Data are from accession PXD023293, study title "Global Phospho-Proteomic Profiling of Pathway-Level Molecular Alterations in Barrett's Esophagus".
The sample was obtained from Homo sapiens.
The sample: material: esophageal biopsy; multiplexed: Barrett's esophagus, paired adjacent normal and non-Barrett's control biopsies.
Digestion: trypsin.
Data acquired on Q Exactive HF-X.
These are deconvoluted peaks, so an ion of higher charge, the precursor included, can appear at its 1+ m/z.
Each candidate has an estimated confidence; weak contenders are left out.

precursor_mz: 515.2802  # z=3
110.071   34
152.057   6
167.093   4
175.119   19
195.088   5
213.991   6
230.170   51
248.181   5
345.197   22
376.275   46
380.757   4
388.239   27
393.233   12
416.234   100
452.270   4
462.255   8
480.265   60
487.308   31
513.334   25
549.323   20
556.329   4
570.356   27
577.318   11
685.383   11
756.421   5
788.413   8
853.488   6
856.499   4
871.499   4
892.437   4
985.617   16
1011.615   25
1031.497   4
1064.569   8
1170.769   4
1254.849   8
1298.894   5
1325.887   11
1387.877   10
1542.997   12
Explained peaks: {"376.275": "y1", "513.334": "y2", "570.356": "y3", "685.383": "y4", "756.421": "y5", "1064.569": "y8", "393.233": "b1", "480.265": "b2", "577.318": "b3", "788.413": "b5", "1031.497": "b8", "462.255": "b2-H2O", "452.270": "a2", "549.323": "a3", "167.093": "GH-CO internal", "195.088": "GH internal", "110.071": "imm(H)", "230.170": "whole tag"}
Peptide candidates:
1) [TMT6plex]-YSPPNADGHK[TMT6plex] (confidence 0.99)
Elemental formula: C63[13C]8H108N16[15N]2O20 | Calculated monoisotopic mass: 1542.8196 Da | Mass error: -0.6 ppm | Matched intensity: 51% | Cleavages seen: 8 of 9 | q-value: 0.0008 | Protein: Protein mono-ADP-ribosyltransferase PARP10 (PARP10, Q53GL7) | Protein's organism: Homo sapiens | Measured neutral mass: 1542.819 Da